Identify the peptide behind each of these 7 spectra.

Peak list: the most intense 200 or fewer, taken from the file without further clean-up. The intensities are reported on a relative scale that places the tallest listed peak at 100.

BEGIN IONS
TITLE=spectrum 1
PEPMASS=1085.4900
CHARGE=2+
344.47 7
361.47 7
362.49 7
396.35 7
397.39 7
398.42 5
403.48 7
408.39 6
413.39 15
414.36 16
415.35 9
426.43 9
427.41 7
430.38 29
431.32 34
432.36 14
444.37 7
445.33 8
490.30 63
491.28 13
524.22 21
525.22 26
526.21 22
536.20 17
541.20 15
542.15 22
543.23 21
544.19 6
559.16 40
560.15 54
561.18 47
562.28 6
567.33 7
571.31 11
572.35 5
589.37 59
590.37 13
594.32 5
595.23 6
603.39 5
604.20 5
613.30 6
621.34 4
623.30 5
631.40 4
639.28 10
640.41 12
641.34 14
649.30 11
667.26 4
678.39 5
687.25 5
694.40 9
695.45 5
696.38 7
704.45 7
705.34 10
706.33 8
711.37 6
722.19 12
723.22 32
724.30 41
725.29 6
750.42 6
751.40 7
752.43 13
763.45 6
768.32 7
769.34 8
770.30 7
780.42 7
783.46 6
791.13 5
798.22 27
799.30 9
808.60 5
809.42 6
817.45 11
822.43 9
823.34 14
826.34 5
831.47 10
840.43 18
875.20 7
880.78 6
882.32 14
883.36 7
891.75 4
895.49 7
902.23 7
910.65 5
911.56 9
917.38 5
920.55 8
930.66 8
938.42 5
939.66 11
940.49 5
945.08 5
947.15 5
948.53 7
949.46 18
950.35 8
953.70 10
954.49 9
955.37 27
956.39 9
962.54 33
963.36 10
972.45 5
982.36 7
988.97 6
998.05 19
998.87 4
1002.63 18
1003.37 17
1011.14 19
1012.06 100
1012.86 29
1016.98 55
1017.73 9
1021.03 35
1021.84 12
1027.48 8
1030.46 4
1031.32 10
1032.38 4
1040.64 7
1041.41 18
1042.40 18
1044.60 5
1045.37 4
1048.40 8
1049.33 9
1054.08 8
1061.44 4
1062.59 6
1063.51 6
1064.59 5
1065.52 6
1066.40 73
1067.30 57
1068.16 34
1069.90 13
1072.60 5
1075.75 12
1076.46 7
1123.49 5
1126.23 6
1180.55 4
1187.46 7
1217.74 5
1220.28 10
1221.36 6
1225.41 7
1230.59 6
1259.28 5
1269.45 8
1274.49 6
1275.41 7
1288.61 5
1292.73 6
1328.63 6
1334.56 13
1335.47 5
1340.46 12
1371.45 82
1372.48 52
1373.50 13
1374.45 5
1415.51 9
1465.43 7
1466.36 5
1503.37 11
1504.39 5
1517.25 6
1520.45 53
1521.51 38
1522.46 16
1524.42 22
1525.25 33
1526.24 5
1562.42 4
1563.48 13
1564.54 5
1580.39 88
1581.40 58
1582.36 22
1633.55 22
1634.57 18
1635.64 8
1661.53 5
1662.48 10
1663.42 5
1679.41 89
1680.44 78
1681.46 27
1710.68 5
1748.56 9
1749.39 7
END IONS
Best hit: KYEDIC(+45.99)PSTHNMDVPFVK selected as M+1 (99%)
Formula: C95H145N23O29S3 | Intensity explained: 38% | Backbone bonds with an ion: 13 of 17 | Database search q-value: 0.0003 | Precursor neutral mass: 2168.965 Da (M+1 peak) | Residues whose order the peaks leave open: Y2-E3, T9-H10, P15-F16, V17-K18
Peak identities: y4 = 490.30, y4 iso1 = 491.28, b4 = 536.20, y5 = 589.37, y5 iso1 = 590.37, b5 = 649.30, b6 = 798.22, b6 iso1 = 799.30, y8 = 949.46, y8 iso1 = 950.35, b16++ = 962.54, b8 = 982.36, b17++ or y17-H2O++ = 1012.06, y17++ = 1021.03, precursor-H2O++ = 1075.75, y10 = 1187.46, b10 = 1220.28, b10 iso1 = 1221.36, y11 = 1274.49, b11 = 1334.56, b11 iso1 = 1335.47, y12 = 1371.45, y12 iso1 = 1372.48, b12 = 1465.43, b12 iso1 = 1466.36, y13 = 1520.45, y13 iso1 = 1521.51, b13-H2O = 1562.42, b13-NH3 = 1563.48, b13-NH3 iso1 = 1564.54, b13 = 1580.39, b13 iso1 = 1581.40, y14 = 1633.55, y14 iso1 = 1634.57, b14-H2O = 1661.53, b14-NH3 = 1662.48, b14-NH3 iso1 = 1663.42, b14 = 1679.41, b14 iso1 = 1680.44, y15 = 1748.56, y15 iso1 = 1749.39

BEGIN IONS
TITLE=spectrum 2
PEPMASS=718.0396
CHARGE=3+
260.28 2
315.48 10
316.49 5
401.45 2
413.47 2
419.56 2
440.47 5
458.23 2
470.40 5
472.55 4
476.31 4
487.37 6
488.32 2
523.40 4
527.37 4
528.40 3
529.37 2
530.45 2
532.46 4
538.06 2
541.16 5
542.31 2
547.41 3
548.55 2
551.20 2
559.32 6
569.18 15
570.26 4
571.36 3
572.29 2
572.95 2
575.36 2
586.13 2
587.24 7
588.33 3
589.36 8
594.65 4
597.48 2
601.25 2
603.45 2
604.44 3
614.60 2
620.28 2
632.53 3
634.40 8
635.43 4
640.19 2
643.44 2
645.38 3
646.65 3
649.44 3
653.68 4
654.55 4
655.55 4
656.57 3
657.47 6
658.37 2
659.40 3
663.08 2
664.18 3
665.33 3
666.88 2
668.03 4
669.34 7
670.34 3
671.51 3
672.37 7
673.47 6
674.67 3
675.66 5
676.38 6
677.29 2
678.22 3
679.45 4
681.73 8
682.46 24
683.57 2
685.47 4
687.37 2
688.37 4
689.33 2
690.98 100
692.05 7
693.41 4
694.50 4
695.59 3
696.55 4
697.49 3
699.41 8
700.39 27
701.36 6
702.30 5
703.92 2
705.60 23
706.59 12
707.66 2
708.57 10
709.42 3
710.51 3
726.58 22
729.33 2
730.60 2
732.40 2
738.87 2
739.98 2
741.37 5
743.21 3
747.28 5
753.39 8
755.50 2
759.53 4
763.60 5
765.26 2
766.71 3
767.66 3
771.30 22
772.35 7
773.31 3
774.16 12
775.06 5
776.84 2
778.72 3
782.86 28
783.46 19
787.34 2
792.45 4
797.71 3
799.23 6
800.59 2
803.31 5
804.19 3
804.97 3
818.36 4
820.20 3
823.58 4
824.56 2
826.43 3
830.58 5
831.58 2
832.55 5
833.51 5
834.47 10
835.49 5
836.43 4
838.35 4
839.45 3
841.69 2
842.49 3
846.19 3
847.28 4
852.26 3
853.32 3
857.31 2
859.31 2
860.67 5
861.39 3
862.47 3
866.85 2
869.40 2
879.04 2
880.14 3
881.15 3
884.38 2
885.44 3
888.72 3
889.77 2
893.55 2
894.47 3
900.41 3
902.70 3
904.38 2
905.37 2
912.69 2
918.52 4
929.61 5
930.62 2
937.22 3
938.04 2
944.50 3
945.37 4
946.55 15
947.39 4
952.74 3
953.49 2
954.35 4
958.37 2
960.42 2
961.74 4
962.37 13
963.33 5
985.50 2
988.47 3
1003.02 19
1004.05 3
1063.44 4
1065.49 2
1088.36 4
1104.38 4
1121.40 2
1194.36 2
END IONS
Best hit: EVSDGVIAPGYTQEAFNLLK selected as M+1 (99%)
Formula: C97H151N23O32 | Intensity explained: 34% | Backbone bonds with an ion: 7 of 19 | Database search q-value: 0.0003 | Precursor neutral mass: 2151.097 Da (M+1 peak) | Residues whose order the peaks leave open: E1-V6, P9-Q13, F16-L18, L19-K20
Peak identities: b6-H2O = 569.18, b6-H2O iso1 = 570.26, b6 = 587.24, b6 iso1 = 588.33, y5 = 634.40, y12++ = 690.98, b7 = 700.39, b7 iso1 = 701.36, y6 = 705.60, y6 iso1 = 706.59, y13++ = 726.58, b8 = 771.30, b8 iso1 = 772.35, y14-H2O++ = 774.16, y14++ = 782.86, y7 = 834.47, y7 iso1 = 835.49, b18++ = 946.55, y18++ or y8 = 962.37

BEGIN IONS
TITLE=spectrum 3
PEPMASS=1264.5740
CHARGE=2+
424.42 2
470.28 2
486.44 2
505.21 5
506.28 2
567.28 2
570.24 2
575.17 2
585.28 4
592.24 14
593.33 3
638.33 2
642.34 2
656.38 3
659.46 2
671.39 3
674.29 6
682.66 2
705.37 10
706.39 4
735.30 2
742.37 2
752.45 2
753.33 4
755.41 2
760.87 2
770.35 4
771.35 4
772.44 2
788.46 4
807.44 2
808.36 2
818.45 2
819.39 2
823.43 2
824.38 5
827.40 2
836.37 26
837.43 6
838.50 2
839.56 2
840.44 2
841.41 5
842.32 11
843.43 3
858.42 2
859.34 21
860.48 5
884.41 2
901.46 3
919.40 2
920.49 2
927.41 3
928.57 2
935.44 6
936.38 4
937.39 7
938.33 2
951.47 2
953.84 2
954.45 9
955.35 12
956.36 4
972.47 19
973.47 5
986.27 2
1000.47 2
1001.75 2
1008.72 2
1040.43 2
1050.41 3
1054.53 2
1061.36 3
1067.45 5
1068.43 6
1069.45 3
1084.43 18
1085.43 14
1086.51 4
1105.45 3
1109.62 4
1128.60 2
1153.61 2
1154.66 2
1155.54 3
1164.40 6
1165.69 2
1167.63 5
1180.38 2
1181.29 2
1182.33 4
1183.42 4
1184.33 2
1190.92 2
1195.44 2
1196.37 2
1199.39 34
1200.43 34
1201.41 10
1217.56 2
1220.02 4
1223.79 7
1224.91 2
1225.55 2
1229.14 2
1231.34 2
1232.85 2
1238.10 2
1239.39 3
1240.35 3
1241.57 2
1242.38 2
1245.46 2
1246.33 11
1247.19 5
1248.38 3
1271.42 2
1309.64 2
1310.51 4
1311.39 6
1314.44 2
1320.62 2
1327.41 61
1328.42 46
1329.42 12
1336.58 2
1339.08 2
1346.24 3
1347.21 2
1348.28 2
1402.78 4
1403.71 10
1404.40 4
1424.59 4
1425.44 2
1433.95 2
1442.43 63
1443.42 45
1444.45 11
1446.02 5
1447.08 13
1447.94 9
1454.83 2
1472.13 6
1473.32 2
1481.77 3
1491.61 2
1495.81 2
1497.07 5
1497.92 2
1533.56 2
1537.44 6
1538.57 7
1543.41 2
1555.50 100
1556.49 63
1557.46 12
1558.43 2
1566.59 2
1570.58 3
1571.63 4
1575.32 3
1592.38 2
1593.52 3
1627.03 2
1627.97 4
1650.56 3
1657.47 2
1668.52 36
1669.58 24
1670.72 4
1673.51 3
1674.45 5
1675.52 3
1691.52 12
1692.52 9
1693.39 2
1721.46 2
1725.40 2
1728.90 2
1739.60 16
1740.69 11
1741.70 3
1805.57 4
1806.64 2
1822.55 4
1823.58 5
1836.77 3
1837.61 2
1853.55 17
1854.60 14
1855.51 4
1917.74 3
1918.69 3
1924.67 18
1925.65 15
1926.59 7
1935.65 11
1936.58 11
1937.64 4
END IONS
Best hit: AETSDVANAILDGADC(+45.99)VMLSGETAK selected as M+1 (99%)
Formula: C102H171N27O41S3 | Intensity explained: 60% | Backbone bonds with an ion: 14 of 24 | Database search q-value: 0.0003 | Precursor neutral mass: 2527.133 Da (M+1 peak) | Residues whose order the peaks leave open: A1-V6, G13-A14, G21-K25
Peak identities: y5 = 505.21, y5 iso1 = 506.28, y6 = 592.24, y6 iso1 = 593.33, b7 = 674.29, y7 = 705.37, y7 iso1 = 706.39, y8 = 836.37, y8 iso1 = 837.43, b9-NH3 = 842.32, b9-NH3 iso1 = 843.43, b9 = 859.34, b9 iso1 = 860.48, y9 = 935.44, y9 iso1 = 936.38, b10-H2O = 954.45, b10-NH3 = 955.35, b10-NH3 iso1 = 956.36, b10 = 972.47, b10 iso1 = 973.47, b11-NH3 = 1068.43, b11-NH3 iso1 = 1069.45, y10 = 1084.43, b12-NH3 = 1183.42, b12-NH3 iso1 = 1184.33, y11 = 1199.39, b12 = 1200.43, b12 iso1 = 1201.41, b13-H2O = 1239.39, b13-NH3 = 1240.35, b14-NH3 = 1311.39, y13 = 1327.41, y14 = 1442.43, y15-H2O = 1537.44, y15 = 1555.50, y15 iso1 = 1556.49, b16 = 1592.38, y16-H2O = 1650.56, y16 = 1668.52, y16 iso1 = 1669.58, b17-H2O = 1673.51, b17-NH3 = 1674.45, b17-NH3 iso1 = 1675.52, b17 = 1691.52, b17 iso1 = 1692.52, y17 = 1739.60, y17 iso1 = 1740.69, b18-NH3 = 1805.57, b18-NH3 iso1 = 1806.64, b18 = 1822.55, b18 iso1 = 1823.58, y18 = 1853.55, y18 iso1 = 1854.60, b19-H2O = 1917.74, y19 = 1924.67, y19 iso1 = 1925.65, b19 = 1935.65, b19 iso1 = 1936.58

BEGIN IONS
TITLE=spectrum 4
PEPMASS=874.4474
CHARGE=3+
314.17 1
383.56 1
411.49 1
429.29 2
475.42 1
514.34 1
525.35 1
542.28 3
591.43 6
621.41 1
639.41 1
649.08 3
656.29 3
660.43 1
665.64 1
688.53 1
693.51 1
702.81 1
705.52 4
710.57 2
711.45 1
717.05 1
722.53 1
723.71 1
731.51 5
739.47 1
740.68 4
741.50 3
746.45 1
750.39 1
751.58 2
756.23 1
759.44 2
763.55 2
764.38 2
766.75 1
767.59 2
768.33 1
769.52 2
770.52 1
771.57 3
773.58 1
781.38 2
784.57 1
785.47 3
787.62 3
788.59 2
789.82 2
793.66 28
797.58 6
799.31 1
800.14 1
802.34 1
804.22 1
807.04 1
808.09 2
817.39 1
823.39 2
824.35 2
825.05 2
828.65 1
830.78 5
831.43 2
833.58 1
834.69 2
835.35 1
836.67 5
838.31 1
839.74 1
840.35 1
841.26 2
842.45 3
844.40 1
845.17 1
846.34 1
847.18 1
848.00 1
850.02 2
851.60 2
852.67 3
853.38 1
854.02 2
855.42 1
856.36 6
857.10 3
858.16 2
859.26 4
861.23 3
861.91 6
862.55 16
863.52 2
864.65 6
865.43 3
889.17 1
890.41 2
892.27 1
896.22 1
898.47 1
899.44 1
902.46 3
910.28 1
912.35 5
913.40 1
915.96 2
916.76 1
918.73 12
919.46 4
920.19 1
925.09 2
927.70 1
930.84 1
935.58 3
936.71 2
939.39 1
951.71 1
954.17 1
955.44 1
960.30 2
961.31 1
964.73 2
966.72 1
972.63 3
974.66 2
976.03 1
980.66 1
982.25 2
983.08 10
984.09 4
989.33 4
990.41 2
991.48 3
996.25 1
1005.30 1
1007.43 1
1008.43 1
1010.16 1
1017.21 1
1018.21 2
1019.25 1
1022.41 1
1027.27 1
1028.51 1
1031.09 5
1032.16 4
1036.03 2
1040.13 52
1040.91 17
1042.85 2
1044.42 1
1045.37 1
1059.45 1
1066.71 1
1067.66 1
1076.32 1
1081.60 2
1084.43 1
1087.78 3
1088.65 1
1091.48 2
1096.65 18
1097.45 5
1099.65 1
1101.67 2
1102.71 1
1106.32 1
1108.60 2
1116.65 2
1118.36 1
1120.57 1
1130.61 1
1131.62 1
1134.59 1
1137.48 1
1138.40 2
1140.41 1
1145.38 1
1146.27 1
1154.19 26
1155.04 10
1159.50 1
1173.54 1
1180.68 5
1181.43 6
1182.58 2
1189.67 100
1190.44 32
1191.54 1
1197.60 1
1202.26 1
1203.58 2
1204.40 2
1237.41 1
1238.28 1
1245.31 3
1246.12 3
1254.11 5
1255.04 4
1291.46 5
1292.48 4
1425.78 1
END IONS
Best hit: LEADINELEIALDHANKANAEAQK selected as M+1 (99%)
Formula: C111H182N32O41 | Intensity explained: 40% | Backbone bonds with an ion: 10 of 23 | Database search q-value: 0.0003 | Precursor neutral mass: 2620.320 Da (M+1 peak) | Residues whose order the peaks leave open: I10-A11, L12-K24
Peak identities: b4 = 429.29, b5 = 542.28, b6 = 656.29, y13++ = 705.52, b7 = 785.47, y22+++ = 793.66, y15++ = 797.58, y8-NH3 = 842.45, y16++ = 861.91, y17++ = 918.73, y18++ = 983.08, y19++ = 1040.13, y20++ = 1096.65, y21++ = 1154.19, y22++ = 1189.67, y23++ = 1254.11

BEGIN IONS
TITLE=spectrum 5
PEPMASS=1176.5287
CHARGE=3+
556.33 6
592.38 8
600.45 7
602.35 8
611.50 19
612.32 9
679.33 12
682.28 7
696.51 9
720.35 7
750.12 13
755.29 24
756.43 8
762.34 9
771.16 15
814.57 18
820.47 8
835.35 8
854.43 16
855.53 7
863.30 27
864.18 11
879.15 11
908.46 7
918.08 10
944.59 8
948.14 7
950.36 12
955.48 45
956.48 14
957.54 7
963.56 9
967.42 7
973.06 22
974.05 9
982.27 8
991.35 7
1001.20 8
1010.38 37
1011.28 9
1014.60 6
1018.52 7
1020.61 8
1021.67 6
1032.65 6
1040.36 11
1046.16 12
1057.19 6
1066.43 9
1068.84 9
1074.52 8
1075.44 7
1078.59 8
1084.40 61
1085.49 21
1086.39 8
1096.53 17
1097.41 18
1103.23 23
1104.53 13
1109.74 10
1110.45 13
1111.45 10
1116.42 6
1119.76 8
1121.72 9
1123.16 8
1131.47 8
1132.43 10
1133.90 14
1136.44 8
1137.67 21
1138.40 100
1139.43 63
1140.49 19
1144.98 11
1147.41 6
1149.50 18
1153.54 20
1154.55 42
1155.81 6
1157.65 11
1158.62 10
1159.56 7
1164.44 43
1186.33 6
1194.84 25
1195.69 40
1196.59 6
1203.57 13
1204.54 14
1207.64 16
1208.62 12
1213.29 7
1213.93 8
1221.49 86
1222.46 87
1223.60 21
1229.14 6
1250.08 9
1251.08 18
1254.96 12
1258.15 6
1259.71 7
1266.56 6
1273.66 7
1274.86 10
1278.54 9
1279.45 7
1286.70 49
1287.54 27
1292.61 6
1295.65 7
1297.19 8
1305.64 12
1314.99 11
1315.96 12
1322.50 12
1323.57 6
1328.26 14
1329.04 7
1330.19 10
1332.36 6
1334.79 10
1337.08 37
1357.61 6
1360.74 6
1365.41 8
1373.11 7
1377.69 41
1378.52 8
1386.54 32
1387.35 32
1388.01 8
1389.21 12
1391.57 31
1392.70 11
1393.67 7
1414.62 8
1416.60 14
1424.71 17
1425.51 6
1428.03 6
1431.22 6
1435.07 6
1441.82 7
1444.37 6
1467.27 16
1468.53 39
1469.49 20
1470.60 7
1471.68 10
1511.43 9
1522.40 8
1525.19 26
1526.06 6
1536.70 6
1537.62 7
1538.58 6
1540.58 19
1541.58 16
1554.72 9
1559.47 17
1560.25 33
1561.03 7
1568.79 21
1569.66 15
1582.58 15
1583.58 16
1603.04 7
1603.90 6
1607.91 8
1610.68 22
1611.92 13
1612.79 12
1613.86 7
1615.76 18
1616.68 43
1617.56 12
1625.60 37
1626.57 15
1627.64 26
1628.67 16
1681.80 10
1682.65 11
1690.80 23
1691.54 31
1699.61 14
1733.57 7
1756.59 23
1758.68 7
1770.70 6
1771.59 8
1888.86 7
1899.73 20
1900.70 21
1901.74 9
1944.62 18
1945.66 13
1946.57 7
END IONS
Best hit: FRC(+45.99)PEALFQPSFLGMESC(+45.99)GIHETVYNSIMK selected as M+1 (90%)
Formula: C155H236N38O44S6 | Intensity explained: 43% | Backbone bonds with an ion: 21 of 29 | Precursor neutral mass: 3526.564 Da (M+1 peak) | Residues whose order the peaks leave open: F1-C3, P4-E5, P10-S11, F12-L13, G14-M15, G19-I20, M29-K30
Peak identities: y5 = 592.38, b6 = 750.12, y6 = 755.29, y6 iso1 = 756.43, a7 = 835.35, y7 = 854.43, y7 iso1 = 855.53, b7 = 863.30, b7 iso1 = 864.18, b16++ or y25+++ = 950.36, y8 = 955.48, y8 iso1 = 956.48, y17++ = 973.06, b8 = 1010.38, b8 iso1 = 1011.28, y9-H2O = 1066.43, y9 = 1084.40, y9 iso1 = 1085.49, a9 = 1110.45, b9 = 1138.40, b9 iso1 = 1139.43, b20++ = 1153.54, y10 = 1221.49, b21++ = 1222.46, b22++ = 1286.70, b11 = 1322.50, b11 iso1 = 1323.57, b23++ = 1337.08, b24-H2O++ = 1377.69, b24++ = 1386.54, y24++ = 1389.21, y12 = 1391.57, y12 iso1 = 1392.70, y25++ = 1424.71, b25++ = 1468.53, b26++ = 1525.19, y27++ = 1537.62, y13 = 1540.58, y13 iso1 = 1541.58, b27++ = 1568.79, b13 = 1582.58, b13 iso1 = 1583.58, b28++ = 1625.60, y14 = 1627.64, y14 iso1 = 1628.67, y15 = 1756.59, b15 = 1770.70, b15 iso1 = 1771.59, b16 = 1899.73, b16 iso1 = 1900.70

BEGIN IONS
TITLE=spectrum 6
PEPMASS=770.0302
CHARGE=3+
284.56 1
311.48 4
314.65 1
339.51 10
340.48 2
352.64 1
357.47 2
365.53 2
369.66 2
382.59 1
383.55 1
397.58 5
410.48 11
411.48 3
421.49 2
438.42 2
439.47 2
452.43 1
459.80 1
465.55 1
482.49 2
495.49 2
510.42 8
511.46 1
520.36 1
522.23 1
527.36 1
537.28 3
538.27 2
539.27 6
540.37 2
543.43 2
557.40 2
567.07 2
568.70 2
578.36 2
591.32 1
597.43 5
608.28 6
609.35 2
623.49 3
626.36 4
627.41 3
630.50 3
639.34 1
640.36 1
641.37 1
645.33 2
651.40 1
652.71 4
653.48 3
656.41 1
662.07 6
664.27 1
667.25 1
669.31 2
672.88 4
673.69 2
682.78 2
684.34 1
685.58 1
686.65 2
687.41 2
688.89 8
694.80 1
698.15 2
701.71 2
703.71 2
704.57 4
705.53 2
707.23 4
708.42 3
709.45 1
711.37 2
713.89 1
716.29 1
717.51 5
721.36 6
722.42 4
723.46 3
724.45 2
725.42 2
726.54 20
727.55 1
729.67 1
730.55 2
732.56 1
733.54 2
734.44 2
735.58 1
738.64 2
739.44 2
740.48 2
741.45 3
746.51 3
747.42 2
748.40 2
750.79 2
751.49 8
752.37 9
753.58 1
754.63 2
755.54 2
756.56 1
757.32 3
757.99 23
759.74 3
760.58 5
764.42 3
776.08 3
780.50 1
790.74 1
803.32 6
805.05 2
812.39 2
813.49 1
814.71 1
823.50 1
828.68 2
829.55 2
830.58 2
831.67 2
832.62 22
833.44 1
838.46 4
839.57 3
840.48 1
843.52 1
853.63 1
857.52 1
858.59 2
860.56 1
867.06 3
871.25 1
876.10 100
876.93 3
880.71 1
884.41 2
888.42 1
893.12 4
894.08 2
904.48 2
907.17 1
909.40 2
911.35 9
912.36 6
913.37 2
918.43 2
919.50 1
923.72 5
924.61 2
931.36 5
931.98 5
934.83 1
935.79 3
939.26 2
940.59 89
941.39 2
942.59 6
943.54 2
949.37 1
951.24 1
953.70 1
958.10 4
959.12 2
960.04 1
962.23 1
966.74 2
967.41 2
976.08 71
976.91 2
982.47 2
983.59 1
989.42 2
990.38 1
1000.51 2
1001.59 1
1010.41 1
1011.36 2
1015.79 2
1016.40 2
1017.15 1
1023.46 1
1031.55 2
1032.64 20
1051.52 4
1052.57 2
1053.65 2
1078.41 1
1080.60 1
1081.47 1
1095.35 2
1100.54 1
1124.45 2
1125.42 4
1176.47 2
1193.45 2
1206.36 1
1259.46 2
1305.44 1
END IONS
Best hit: ENLAESLVEEGFADVHDSAFK selected as M+1 (99%)
Formula: C101H151N25O37 | Intensity explained: 43% | Backbone bonds with an ion: 10 of 20 | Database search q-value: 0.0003 | Precursor neutral mass: 2307.069 Da (M+1 peak) | Residues whose order the peaks leave open: E1-N2, G11-A13, V15-K21
Peak identities: b5-H2O = 539.27, b5-H2O iso1 = 540.37, y11++ = 597.43, y13++ = 726.54, b7 = 757.32, y7 = 803.32, y15++ = 832.62, b8-H2O = 838.46, y16++ = 876.10, y8 = 918.43, y8 iso1 = 919.50, y17++ = 940.59, y18++ = 976.08, y19++ = 1032.64

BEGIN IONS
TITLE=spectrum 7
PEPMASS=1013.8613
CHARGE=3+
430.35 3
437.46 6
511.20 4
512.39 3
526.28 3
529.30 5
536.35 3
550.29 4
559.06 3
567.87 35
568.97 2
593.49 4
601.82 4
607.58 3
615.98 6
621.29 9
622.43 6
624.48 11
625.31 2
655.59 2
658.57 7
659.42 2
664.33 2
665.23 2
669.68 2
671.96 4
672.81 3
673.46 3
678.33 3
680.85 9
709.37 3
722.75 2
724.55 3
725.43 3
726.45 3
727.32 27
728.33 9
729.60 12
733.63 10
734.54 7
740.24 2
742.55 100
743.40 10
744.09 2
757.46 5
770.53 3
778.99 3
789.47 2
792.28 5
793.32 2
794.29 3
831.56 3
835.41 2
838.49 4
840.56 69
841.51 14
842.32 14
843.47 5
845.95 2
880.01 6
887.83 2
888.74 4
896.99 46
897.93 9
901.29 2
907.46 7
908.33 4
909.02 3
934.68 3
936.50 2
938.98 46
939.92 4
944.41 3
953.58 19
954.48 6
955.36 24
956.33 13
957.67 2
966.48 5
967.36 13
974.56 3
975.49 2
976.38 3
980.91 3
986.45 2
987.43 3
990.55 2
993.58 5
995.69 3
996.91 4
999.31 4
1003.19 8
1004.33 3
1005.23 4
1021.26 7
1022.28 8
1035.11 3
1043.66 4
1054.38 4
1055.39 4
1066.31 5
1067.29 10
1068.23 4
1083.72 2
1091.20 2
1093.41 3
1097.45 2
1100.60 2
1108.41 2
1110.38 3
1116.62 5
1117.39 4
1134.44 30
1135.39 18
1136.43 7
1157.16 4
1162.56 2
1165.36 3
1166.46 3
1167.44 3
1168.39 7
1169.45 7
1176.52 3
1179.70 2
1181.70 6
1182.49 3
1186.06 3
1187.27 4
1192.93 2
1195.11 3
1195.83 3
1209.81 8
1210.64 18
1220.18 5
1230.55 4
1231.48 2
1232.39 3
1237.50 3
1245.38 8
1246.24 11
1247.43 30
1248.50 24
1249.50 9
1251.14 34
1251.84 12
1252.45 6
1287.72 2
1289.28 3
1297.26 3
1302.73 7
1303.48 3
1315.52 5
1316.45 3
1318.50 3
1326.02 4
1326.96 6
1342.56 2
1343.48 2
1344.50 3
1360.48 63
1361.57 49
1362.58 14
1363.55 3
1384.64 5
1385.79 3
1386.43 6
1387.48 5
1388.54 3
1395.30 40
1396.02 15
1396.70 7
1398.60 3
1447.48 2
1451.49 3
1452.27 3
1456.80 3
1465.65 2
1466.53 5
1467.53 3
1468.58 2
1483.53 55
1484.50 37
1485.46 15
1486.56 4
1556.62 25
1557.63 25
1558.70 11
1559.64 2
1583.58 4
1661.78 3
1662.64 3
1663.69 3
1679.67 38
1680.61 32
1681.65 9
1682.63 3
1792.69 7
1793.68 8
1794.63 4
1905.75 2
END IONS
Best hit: HIADLAGNDNIILPVPAFNVIN(+0.98)GGSHAGNK (90%)
Formula: C134H211N39O42 | Intensity explained: 52% | Backbone bonds with an ion: 18 of 29 | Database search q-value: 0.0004 | Precursor neutral mass: 3038.562 Da | Residues whose order the peaks leave open: H1-I2, A3-L5, P16-A17, G23-K30
Peak identities: b11++ = 567.87, b6 = 621.29, b12++ = 624.48, b7 = 678.33, b13++ = 680.85, y8 = 727.32, y8 iso1 = 728.33, b14++ = 729.60, y15++ = 742.55, b8 = 792.28, b8 iso1 = 793.32, y17++ = 840.56, y9 = 842.32, y9 iso1 = 843.47, y18++ = 896.99, y19++ = 953.58, y10 = 955.36, y10 iso1 = 956.33, b10 = 1021.26, y11 = 1054.38, y21++ = 1067.29, b11 = 1134.44, b11 iso1 = 1135.39, y12 = 1168.39, y25++ = 1245.38, b12 = 1247.43, b12 iso1 = 1248.50, y13 = 1315.52, y13 iso1 = 1316.45, b13 = 1360.48, y28++ = 1395.30, y15 = 1483.53, y15 iso1 = 1484.50, b15 = 1556.62, b15 iso1 = 1557.63, y17 = 1679.67, y17 iso1 = 1680.61, y18 = 1792.69, y18 iso1 = 1793.68

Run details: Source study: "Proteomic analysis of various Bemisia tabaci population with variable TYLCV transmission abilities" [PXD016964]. The sample derives from Bemisia tabaci. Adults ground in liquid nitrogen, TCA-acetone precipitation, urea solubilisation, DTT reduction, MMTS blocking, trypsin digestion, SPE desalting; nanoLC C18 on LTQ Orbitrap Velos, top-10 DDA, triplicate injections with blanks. Recorded for this sample: material: whole adult insects; medium: cotton seedlings. The protein sample was treated with trypsin for digestion. Instrument used: LTQ Orbitrap Velos. Fragment m/z values are accurate only to about 0.5.